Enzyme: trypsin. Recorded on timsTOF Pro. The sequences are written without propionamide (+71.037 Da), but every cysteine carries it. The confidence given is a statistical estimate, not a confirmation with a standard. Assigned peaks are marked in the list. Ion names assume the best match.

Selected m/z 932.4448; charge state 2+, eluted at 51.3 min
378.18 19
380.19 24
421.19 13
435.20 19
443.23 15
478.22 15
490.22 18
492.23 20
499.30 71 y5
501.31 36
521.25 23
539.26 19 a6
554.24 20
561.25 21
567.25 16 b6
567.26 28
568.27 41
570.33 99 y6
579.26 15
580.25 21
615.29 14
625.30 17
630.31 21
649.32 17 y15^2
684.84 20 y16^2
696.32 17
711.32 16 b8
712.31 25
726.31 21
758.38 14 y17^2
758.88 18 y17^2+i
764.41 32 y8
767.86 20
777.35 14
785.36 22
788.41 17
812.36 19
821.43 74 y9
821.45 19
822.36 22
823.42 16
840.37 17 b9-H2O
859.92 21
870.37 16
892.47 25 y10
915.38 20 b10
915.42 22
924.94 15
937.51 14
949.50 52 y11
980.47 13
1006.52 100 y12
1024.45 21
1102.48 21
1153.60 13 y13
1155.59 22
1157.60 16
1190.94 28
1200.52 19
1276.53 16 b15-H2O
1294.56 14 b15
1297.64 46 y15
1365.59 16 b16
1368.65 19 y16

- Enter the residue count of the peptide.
  21 residues long.

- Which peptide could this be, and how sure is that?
  1. FGGSFAGSFGGAGGHAPGVAR [99%]